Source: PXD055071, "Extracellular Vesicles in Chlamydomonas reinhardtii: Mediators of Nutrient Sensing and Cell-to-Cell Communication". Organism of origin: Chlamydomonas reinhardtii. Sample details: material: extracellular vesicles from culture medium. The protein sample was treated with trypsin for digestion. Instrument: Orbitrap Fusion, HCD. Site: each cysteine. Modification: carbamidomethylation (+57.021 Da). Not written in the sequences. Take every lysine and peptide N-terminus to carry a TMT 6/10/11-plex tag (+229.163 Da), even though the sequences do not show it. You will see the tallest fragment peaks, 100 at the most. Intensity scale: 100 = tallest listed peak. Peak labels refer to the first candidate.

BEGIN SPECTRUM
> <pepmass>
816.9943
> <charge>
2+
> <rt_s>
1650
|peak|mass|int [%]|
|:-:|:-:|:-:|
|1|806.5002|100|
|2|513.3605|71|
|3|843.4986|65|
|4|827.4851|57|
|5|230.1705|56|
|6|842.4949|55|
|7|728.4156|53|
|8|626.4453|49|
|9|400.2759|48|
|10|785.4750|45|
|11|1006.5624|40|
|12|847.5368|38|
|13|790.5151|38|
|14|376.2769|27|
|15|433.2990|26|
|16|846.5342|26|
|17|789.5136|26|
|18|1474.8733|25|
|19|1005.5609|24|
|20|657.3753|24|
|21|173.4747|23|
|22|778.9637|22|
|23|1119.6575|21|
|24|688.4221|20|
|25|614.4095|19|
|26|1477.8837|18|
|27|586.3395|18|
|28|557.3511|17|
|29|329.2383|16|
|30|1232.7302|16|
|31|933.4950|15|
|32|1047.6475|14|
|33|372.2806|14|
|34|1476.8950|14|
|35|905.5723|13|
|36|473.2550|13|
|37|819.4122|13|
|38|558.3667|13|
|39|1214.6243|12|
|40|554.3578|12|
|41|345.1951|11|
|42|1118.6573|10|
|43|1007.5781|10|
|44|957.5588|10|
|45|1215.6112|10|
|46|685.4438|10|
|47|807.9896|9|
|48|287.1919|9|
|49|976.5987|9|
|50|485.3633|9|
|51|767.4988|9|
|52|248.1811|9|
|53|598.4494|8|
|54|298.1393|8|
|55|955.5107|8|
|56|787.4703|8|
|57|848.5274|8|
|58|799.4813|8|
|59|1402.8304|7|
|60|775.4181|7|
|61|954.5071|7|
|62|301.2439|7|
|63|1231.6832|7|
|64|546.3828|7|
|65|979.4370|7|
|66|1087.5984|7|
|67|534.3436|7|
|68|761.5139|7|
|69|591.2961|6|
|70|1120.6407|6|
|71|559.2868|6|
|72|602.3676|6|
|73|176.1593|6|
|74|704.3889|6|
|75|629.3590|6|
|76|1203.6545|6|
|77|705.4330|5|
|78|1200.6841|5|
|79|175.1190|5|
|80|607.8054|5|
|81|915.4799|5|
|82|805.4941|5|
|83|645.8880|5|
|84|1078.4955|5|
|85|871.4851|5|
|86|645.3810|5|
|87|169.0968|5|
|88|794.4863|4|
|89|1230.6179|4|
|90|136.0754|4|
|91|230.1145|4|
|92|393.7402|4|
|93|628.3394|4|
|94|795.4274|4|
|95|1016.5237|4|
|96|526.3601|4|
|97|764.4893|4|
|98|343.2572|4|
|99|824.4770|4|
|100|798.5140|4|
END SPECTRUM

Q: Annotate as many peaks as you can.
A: y1 +K = 376.2769, y2 +G = 433.2990, y3 +L = 546.3828, y5 +PY = 806.5002, y6 +V = 905.5723, y7 +A = 976.5987, y8 +A = 1047.6475, b1 +D = 345.1951, b2 +Q = 473.2550, b3 +L = 586.3395, b4 +A = 657.3753, b5 +A = 728.4156, b6 +V = 827.4851, b8 +PY = 1087.5984, b9 +L = 1200.6841, parent-H2O^2 = 807.9896, immonium Y = 136.0754, intact tag = 230.1705

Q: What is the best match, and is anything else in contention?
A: {"DQLAAVPYLGK": "very high"}

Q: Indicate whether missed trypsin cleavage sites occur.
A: No site was missed.